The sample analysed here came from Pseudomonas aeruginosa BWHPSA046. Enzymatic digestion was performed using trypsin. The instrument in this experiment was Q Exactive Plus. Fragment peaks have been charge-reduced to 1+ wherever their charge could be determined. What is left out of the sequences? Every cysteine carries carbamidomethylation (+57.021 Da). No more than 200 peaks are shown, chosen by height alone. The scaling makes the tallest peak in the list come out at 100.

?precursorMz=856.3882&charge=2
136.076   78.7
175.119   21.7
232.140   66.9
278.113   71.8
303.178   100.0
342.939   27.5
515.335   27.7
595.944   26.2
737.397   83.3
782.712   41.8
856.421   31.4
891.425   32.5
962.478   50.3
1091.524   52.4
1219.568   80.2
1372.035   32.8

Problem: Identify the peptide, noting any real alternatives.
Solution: YNSQQEANM[+15.9949]DLVAGR
P(correct): 99%

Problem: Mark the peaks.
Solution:
303.178	y3+
1219.568	y11+
136.076	Imm-Y
278.113	b2+
232.140	y2+
1091.524	y10+
962.478	y9+
891.425	y8+
515.335	y5+
175.119	y1+

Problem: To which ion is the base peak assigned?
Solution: The ion at m/z 303.178 is y3+, corresponding to the last 3 residues (AGR), charge 1+.

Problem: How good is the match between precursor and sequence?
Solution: The calculated value is m/z 856.3889, and the resulting error is -0.8 ppm.

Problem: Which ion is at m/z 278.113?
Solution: m/z: 278.113 | Ion: b2+ | Description: the first 2 residues (YN), charge 1+